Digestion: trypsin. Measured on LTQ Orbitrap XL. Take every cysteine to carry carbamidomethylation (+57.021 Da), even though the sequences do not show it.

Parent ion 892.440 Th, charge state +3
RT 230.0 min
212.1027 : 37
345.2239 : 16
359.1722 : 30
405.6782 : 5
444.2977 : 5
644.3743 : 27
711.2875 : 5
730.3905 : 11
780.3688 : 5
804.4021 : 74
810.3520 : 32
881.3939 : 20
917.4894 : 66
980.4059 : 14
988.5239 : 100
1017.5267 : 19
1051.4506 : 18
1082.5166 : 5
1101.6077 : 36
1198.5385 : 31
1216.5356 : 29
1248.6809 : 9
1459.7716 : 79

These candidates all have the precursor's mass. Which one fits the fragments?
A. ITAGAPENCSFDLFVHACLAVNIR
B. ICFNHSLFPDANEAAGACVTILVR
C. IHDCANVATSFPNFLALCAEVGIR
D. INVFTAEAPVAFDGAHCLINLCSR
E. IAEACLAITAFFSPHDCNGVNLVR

Answer: C

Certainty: very high
Annotated peaks:
345.2239 y3
444.2977 y4
644.3743 y6
804.4021 y7
917.4894 y8
988.5239 y9
1101.6077 y10
1248.6809 y11
1459.7716 y13
730.3905 y13++
711.2875 b6
810.3520 b7
405.6782 b7++
881.3939 b8
1216.5356 b11
1198.5385 b11-H2O
212.1027 internal-PN
359.1722 internal-FPN